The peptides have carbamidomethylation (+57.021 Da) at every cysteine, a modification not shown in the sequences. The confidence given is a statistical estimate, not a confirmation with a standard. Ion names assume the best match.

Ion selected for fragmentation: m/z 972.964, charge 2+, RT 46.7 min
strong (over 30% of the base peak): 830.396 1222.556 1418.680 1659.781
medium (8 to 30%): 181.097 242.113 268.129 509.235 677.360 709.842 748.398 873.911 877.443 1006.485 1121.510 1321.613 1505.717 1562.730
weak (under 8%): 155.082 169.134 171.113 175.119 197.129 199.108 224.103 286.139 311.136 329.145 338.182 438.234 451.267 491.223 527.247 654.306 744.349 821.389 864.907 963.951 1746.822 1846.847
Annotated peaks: 175.119 [y1], 338.182 [y2], 451.267 [y3], 677.360 [y5], 748.398 [y6], 877.443 [y7], 1006.485 [y8], 1121.510 [y9], 1222.556 [y10], 1321.613 [y11], 1418.680 [y12], 709.842 [y12^2], 1505.717 [y13], 1562.730 [y14], 1659.781 [y15], 830.396 [y15^2], 1746.822 [y16], 873.911 [y16^2], 199.108 [b2], 286.139 [b3], 527.247 [b6], 744.349 [y13-H2O^2], 821.389 [y15-H2O^2], 864.907 [y16-H2O^2], 181.097 [b2-H2O], 268.129 [b3-H2O], 509.235 [b6-H2O], 171.113 [a2], 963.951 [parent-H2O^2], 155.082 [PG internal], 169.134 [PV-CO internal], 197.129 [PV internal], 224.103 [SPG-H2O internal], 242.113 [SPG internal], 329.145 [SPGS internal], 438.234 [PGSPV internal]
Candidates:
1) PTSPGSPVTDEEAPELYR (secure, 99%)
Matched intensity: 97%
Species: Sordaria macrospora

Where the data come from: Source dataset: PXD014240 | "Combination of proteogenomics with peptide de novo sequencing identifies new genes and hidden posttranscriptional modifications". The sample was obtained from Sordaria macrospora. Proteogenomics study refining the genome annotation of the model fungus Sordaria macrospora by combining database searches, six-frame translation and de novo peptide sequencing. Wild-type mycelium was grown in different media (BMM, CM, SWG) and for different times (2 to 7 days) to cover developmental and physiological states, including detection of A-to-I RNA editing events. Experimental condition: strain: R19027 (wild type); genotype: wild type; genome: PRJNA391581; material: mycelium; time: 7 days; medium: BMM liquid medium; method: trypsin digestion, pH 8. The protein sample was treated with trypsin for digestion.